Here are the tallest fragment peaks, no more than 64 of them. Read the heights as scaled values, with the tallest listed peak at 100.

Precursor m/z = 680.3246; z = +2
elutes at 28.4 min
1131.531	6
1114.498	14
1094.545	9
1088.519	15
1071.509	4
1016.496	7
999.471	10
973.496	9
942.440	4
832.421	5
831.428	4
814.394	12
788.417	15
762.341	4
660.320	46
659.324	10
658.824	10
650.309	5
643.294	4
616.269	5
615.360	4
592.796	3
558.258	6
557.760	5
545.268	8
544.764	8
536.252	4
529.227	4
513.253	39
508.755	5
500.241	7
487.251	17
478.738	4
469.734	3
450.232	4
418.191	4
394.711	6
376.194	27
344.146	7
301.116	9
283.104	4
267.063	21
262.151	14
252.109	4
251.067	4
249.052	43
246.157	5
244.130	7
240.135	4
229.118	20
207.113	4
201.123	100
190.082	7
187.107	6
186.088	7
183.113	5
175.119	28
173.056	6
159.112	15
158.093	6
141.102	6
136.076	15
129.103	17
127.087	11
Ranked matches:
  DIDGQK[Carbamyl]FHNSR [0.85]
  anything else [0.15]
Modified residues: carbamylation on K6
Molecular formula: C56H86N20O20
Theoretical neutral mass: 1358.6327 Da
Bonds covered: 8 of 10
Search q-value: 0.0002
Taxon: Salpingoeca rosetta
Neutral mass: 1358.635 Da
Residues whose order the peaks leave open: D1-I2, G4-Q5
Ion assignments: 201.123 -> a2+ | 660.320 -> y5+ | 513.253 -> y4+ | 175.119 -> y1+ | 376.194 -> y3+ | 229.118 -> b2+ | 1114.498 -> y9-NH3+ | 262.151 -> y2+ | 814.394 -> y6-NH3+ | 999.471 -> y8-NH3+ | 301.116 -> internal DGQ | 500.241 -> y8-NH3++ | 344.146 -> b3+ | 186.088 -> internal GQ | 1016.496 -> y8+ | 558.258 -> y9-NH3++ iso1 | 1131.531 -> y9+ | 158.093 -> y1-NH3+ | 173.056 -> internal DG | 557.760 -> y9-NH3++ | 508.755 -> y8++ | 529.227 -> b5+ | 831.428 -> y6+ | 252.109 -> internal HN | 643.294 -> y5-NH3+

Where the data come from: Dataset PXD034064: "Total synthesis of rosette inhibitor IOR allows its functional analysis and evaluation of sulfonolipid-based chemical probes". Protease for the digest: trypsin.